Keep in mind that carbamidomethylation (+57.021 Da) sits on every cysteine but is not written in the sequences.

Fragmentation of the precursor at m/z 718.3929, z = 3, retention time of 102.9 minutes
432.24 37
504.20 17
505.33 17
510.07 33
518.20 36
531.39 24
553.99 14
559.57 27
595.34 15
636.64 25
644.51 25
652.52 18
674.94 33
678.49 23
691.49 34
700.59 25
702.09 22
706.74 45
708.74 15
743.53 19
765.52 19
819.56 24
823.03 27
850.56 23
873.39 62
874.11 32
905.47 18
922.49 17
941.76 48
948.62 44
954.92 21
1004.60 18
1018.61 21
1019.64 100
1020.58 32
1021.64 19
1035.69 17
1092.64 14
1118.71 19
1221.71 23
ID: unassigned

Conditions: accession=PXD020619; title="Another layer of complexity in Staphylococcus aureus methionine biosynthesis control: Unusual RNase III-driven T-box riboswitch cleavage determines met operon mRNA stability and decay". The sample under study is from Staphylococcus aureus subsp. aureus str. Newman. The protein sample was treated with trypsin for digestion. Fragmentation technique: CID. Expect fragment mass errors of up to 0.5 m/z.